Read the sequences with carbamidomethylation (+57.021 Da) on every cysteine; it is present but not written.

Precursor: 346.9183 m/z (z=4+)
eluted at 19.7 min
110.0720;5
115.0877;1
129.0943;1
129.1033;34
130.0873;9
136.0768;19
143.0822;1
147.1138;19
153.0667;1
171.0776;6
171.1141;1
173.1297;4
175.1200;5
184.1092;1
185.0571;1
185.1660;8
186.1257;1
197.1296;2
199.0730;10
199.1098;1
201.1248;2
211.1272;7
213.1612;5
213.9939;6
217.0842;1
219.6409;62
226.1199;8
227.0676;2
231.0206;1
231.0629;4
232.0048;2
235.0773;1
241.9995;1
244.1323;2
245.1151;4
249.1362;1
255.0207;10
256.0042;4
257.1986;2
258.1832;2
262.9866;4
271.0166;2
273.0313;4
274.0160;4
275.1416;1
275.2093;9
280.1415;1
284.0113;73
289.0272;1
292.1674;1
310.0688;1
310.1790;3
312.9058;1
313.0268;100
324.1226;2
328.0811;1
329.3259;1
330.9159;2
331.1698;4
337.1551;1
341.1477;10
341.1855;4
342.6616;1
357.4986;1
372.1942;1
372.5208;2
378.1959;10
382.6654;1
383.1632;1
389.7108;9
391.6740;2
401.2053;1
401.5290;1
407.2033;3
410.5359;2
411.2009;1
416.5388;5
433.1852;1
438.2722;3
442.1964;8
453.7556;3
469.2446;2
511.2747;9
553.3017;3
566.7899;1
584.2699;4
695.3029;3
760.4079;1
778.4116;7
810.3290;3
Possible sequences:
  M[Oxidation]SEDKPQDYKK, 0.99
Elemental formula: C58H93N15O22S
Mass error: +7.3 ppm
Explained intensity: 39%
Cleavages seen: 9 of 10
Organism: Homo sapiens
Observed mass: 1383.644 Da
Order taken from the database: M1-S2
Peak assignments:
mz,ion
129.10,y1-H2O
130.09,y1-NH3
136.08,Imm-Y
147.11,y1
171.08,b2-CH4SO
211.13,y3-NH3++
219.64,y3++
235.08,b2
257.20,y2-H2O
258.18,y2-NH3
275.21,y2
330.92,precursor-CH4SO++++
341.15,internal PQD
341.19,y5++
342.66,precursor-NH3++++
389.71,y6++
438.27,y3
453.76,y7++
469.24,internal DKPQ
511.27,y8++
553.30,y4
566.79,y9-H2O++
760.41,y6-H2O
778.41,y6

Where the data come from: Organism: Homo sapiens. The proteins were cleaved with trypsin. Precursor fragmentation: HCD.